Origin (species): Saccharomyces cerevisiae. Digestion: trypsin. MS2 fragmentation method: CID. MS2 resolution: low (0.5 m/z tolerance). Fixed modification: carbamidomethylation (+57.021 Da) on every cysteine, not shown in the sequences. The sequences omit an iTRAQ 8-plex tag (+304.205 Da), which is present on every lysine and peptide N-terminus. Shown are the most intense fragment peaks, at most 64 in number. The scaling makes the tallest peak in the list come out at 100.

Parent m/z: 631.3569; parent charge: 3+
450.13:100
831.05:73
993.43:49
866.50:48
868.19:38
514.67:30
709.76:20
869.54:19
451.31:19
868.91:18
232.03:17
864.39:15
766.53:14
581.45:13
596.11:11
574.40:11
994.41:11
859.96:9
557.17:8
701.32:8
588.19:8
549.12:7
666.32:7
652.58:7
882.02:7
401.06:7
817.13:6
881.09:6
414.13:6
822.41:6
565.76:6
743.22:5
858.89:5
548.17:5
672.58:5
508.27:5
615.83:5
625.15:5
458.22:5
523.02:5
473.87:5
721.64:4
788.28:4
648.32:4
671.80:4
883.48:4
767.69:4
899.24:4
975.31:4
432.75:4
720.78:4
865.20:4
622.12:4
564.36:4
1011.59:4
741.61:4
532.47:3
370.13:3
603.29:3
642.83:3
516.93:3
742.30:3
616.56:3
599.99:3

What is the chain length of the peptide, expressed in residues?
Number of residues: 13.

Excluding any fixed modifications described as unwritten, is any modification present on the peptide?
Negative.

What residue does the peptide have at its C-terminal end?
Arginine, symbol R.

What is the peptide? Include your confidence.
1. RLPIDEYINLEGR (99%)

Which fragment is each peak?
232.03	y2
432.75	y7^2
450.13	b5^2
514.67	b6^2
574.40	b2
588.19	y5
596.11	b7^2
701.32	y6
709.76	b9^2
766.53	b10^2 or b4-H2O
831.05	b11^2
859.96	b12^2
864.39	y7
865.20	y7 iso1
993.43	y8
994.41	y8 iso1

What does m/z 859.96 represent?
Peak m/z 859.96 -> b12^2: the first 12 residues (RLPIDEYINLEG), charge 2+.